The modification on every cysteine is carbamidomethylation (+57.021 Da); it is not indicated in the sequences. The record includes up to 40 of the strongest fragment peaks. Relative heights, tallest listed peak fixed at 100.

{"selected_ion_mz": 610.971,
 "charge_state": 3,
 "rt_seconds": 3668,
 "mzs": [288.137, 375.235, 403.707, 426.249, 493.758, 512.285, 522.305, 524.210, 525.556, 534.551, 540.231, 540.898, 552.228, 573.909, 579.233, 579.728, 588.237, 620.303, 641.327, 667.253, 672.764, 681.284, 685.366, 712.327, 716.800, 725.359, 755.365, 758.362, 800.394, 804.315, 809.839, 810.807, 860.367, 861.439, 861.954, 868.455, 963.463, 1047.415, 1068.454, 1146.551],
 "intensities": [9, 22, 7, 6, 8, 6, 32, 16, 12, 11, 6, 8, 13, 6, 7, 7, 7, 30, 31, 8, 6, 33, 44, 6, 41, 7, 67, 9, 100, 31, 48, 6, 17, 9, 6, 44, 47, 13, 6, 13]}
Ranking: {"KPATNENLYDYFLSR": 0.99}
Mods: none | Chemical formula: C83H123N21O26 | Matched intensity: 50% | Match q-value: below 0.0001 | Residues whose order the peaks leave open: K1-N5, L13-R15
Peaks accounted for:
- 375.235: y3
- 512.285: b5
- 522.305: y4
- 641.327: b6
- 685.366: y5
- 755.365: b7
- 800.394: y6
- 868.455: b8
- 963.463: y7
- 1146.551: b10

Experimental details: The analysed material came from Adineta vaga. Conditions of this sample: material: whole animal soluble protein extract. Enzymatic digestion was performed using trypsin. Acquisition was done on timsTOF Pro.